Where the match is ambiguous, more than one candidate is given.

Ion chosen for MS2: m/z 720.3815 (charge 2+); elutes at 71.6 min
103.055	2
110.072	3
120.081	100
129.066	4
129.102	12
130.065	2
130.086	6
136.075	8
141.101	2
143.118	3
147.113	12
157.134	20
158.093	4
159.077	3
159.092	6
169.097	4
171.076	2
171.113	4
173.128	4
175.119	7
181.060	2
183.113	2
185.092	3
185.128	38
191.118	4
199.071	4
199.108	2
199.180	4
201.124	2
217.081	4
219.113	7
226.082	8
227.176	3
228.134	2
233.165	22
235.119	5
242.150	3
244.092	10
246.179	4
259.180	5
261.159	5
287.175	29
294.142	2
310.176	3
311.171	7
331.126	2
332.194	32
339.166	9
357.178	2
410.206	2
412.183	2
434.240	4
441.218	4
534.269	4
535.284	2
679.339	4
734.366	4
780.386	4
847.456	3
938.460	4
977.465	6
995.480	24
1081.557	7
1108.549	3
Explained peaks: 120.081 (imm(F)), 129.102 (y1-H2O), 130.086 (y1-NH3), 143.118 (int LG-CO), 147.113 (y1), 157.134 (a2), 159.077 (int GT), 159.092 (imm(W)), 171.113 (int LG), 185.128 (b2), 191.118 (int AF-CO), 219.113 (int AF), 228.134 (int LGG), 233.165 (int FL-CO), 261.159 (int FL), 332.194 (b3), 434.240 (y3), 441.218 (y8(2+)), 535.284 (y4), 679.339 (y6), 780.386 (y7), 938.460 (y9), 977.465 (y10-H2O), 995.480 (y10), 1108.549 (y11)
Best hit: IAFLGGTTGSTTWK
Probability: 0.99
Next best: none
Modified residues: none
Calculated monoisotopic mass: 1438.7456 Da
Error: +2.0 ppm
Share of listed intensity explained: 65%
Cleavages seen: 10 of 13

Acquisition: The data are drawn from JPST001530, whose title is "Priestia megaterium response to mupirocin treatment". Species sampled: Priestia megaterium NBRC 15308 = ATCC 14581. Conditions of this sample: strain: NBRC 15308 (ATCC 14581). The proteins were cleaved with trypsin. The data come from Q Exactive.